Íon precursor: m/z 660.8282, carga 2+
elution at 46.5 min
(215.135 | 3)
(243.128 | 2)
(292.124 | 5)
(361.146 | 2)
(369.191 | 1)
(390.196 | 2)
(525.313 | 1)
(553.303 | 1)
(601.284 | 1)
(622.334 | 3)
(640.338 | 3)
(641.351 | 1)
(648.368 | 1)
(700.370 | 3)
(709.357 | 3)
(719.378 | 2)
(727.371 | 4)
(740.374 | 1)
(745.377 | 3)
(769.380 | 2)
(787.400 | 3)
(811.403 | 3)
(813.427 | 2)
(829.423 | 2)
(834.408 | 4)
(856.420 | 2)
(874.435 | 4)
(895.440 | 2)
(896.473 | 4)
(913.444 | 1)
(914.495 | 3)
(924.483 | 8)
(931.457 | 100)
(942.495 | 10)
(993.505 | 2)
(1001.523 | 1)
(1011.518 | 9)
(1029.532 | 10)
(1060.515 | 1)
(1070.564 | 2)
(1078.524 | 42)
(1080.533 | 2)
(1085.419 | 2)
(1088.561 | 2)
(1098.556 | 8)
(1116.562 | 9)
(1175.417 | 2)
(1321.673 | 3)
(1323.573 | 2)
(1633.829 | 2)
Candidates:
1. ELFPDRALSSW: 99%
Modifications: none
Mass error: -6.9 ppm
Bond coverage: 8 of 10
Protein: Regulator of telomere elongation helicase 1 (RTEL1, Q9NZ71)
Protein's organism: Homo sapiens
Identified fragments: 215.14 is a2 | 243.13 is b2 | 292.12 is y2 | 361.15 is y3-H2O | 369.19 is internal PDR | 390.20 is b3 | 553.30 is internal PDRAL | 640.34 is internal PDRALS | 641.35 is internal PDRALS isotope | 719.38 is y6 | 740.37 is b6-H2O | 811.40 is b7-H2O | 829.42 is b7 | 834.41 is y7 | 913.44 is y8-H2O | 914.50 is a8 | 924.48 is b8-H2O | 931.46 is y8 | 942.50 is b8 | 1001.52 is a9 | 1011.52 is b9-H2O | 1029.53 is b9 | 1060.52 is y9-H2O | 1078.52 is y9 | 1088.56 is a10 | 1098.56 is b10-H2O | 1116.56 is b10

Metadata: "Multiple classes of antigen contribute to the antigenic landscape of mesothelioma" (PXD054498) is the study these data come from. The biological material was derived from Homo sapiens. Sample details: material: pleural effusion cells; clinical group: epithelioid malignant pleural mesothelioma; extract: HLA class I peptides (W6/32 immunoprecipitation). A protease was not used on the sample before the peptides were measured. Instrument for these spectra: Bruker Daltonics timsTOF series.